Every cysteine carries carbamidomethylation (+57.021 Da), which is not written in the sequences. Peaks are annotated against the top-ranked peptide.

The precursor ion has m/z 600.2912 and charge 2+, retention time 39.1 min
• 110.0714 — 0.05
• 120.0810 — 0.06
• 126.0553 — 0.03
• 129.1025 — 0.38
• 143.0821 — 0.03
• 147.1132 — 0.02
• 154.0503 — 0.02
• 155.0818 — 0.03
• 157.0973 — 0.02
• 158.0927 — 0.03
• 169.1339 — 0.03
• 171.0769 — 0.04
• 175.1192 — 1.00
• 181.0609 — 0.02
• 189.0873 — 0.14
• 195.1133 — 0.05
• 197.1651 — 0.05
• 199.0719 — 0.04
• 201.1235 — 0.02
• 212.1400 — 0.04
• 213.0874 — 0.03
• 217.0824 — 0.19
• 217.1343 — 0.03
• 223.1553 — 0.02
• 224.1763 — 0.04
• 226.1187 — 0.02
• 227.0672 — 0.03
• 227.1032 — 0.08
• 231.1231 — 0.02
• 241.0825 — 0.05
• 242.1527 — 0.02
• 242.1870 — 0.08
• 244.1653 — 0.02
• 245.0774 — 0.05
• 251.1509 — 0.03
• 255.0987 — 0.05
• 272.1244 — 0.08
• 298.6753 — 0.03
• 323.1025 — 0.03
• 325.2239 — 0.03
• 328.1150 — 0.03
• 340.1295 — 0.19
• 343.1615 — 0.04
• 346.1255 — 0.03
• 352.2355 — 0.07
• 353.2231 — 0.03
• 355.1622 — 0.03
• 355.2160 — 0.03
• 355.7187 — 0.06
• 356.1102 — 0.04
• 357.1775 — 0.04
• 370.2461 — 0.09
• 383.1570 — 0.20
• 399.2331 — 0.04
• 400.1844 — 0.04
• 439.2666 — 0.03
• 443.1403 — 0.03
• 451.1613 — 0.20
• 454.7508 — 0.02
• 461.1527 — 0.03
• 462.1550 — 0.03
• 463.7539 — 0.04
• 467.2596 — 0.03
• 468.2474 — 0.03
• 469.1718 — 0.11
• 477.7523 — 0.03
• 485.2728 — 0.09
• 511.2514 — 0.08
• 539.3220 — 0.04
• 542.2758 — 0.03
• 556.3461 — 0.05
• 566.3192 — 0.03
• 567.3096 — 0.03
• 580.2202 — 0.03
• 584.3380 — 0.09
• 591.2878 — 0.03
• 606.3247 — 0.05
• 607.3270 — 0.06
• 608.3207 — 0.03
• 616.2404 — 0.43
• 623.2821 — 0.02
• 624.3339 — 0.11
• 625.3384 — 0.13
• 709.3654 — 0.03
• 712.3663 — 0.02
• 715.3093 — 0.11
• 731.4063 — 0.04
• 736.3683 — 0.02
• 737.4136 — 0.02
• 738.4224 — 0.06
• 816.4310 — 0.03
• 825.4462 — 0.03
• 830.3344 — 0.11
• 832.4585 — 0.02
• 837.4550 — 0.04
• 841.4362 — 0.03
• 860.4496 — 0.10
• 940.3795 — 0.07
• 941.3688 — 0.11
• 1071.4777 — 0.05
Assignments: 175.1192: y1 +R; 1071.4777: y9; 623.2821: b5; 736.3683: b6 +L; 158.0927: y1-NH3; 591.2878: p-H2O++
What it could be:
1) KMAEYLDSSR | 0.30

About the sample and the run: The biological source of the sample is Homo sapiens. Recorded for this sample: strain: HEK293T; material: Myc-BRD4 immunoprecipitate gel band; genotype: overexpression of Myc-BRD4. Cleavage enzyme: trypsin. Acquisition details: instrument Orbitrap Fusion Lumos, fragmentation HCD.